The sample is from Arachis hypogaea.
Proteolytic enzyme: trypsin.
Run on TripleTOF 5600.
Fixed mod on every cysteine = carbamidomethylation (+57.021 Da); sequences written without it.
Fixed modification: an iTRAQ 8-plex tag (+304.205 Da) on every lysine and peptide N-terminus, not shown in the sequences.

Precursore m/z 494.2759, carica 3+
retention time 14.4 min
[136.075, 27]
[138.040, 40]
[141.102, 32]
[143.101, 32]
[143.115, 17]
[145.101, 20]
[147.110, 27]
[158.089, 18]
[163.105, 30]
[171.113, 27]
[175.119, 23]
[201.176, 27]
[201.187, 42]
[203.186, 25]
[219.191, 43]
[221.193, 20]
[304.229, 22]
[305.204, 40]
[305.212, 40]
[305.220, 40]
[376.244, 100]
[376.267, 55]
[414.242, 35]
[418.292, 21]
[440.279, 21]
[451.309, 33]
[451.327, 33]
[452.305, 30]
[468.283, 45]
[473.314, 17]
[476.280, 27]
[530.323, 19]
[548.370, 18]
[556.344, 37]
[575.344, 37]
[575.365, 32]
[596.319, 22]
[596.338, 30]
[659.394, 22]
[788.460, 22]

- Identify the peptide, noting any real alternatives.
  YQPNVVITSR (high, 99%)

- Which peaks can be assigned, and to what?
  b1 = 468.28; cleaved tag = 305.21; y5 = 575.34; b2 = 596.34; Y immonium = 136.08; y4 = 476.28; y1 = 175.12; y7 = 788.46; a1 = 440.28; y1-NH3 = 158.09

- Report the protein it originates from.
  Uncharacterized protein (Ahy_B02g057240, A0A445ABH1), residues 208 to 217 (shared; other genes: 1).